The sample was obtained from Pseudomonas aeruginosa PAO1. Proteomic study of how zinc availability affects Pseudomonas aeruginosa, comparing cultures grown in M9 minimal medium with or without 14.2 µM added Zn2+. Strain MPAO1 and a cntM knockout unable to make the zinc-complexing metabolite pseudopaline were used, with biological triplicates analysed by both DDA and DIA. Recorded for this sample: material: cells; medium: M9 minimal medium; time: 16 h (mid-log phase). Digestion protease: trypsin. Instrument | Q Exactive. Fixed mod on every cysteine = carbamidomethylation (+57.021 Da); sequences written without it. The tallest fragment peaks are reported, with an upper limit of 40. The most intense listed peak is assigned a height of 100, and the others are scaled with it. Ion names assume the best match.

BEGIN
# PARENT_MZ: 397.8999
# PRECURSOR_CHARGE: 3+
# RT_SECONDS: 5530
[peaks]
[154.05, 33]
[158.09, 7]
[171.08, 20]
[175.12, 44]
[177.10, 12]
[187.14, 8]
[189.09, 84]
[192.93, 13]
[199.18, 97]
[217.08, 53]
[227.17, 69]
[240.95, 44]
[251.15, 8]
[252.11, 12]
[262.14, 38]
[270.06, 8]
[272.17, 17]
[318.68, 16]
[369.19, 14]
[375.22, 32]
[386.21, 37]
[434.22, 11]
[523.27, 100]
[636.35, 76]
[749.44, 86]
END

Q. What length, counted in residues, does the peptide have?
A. 10 residues long.

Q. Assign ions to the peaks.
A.
y1 +R 175.12
y2 +P 272.17
y3 +N 386.21
y4 +H 523.27
y4^2 262.14
y5 +L 636.35
y5^2 318.68
y6 +L 749.44
y6^2 375.22
b2 +SE 217.08
y1-17 158.09
y3-17 369.19
a2 189.09
internal-LI-28 199.18
internal-LI 227.17
internal-LH 251.15
internal-HN 252.11

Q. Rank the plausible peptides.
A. SELILLHNPR (0.99)